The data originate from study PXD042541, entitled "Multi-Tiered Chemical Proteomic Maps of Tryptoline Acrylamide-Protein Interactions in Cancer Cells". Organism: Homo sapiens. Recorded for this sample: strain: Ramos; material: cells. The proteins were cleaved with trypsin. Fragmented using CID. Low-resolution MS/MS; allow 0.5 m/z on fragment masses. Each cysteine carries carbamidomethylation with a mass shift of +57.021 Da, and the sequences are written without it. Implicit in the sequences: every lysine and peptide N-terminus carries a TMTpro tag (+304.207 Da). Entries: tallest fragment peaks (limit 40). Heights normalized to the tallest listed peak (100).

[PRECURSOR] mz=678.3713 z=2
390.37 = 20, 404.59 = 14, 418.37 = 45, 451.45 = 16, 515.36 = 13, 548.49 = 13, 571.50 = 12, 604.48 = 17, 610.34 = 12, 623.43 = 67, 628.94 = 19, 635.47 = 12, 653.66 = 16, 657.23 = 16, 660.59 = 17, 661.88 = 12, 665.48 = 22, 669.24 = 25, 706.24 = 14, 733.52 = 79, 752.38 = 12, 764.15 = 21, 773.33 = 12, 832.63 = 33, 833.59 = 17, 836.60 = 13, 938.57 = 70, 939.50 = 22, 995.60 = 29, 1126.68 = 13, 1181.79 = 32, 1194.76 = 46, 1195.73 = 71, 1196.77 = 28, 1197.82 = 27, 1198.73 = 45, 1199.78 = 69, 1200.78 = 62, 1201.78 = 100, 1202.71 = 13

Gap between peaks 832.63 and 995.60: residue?
The residue mass of tyrosine (Y) is 163.06, which matches the gap of 162.97.

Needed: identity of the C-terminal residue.
The residue is arginine (R).

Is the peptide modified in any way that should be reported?
No, none to report.

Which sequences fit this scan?
  LWEVYGER [very high, 99%]

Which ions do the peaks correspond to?
y5	623.43
y6	752.38
y7	938.57
b1	418.37
b2	604.48
b3	733.52
b4	832.63
b5	995.60
b7	1181.79
a1	390.37
b4 M+1	833.59
y7 M+1	939.50